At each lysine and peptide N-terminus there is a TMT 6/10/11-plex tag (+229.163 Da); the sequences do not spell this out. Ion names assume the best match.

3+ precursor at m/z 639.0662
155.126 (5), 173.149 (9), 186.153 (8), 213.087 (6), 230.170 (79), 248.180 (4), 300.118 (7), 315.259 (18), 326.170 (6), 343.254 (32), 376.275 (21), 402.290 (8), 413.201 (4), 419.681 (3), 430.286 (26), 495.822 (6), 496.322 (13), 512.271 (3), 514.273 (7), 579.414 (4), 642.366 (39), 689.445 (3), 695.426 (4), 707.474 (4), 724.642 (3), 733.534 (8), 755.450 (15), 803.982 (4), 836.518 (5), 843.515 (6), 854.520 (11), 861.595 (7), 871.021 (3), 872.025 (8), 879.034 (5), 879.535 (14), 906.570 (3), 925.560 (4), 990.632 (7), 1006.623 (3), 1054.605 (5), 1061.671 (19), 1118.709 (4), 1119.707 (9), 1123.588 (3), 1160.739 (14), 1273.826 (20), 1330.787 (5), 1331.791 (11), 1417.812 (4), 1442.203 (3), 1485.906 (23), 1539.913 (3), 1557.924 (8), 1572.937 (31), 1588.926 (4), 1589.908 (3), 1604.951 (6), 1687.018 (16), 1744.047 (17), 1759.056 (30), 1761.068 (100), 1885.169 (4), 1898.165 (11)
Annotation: 376.275 y1 +K, 733.534 y2 +K, 861.595 y3 +Q, 990.632 y4 +E, 495.822 y4^2, 1061.671 y5 +A, 1160.739 y6 +V, 1273.826 y7 +I, 1485.906 y9 +PD, 1572.937 y10 +S, 343.254 b1 +L, 430.286 b2 +S, 642.366 b4 +PD, 755.450 b5 +I, 854.520 b6 +V, 925.560 b7 +A, 1054.605 b8 +E, 1539.913 b10 +QK, 315.259 a1, 402.290 a2, 213.087 internal PD, 300.118 internal SPD, 326.170 internal PDI, 413.201 internal SPDI, 230.170 intact tag
Proposed sequence: LSPDIVAEQKK, 99%
Modified residues: only the fixed ones | Chemical formula: C78[13C]12H154N17[15N]3O24 | Theoretical neutral mass: 1914.1758 Da | Precursor mass error: +0.5 ppm | Explained intensity: 54% | Bond coverage: 9 of 10 | Observed mass: 1914.177 Da

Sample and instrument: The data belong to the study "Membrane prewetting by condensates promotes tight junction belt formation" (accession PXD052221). The material is from Canis lupus familiaris. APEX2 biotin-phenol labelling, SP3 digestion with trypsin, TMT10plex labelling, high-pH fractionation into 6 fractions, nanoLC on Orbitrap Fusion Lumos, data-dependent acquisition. Conditions of this sample: strain: MDCK-II. Digested with trypsin. Tandem mass spectra were obtained on Orbitrap Fusion Lumos.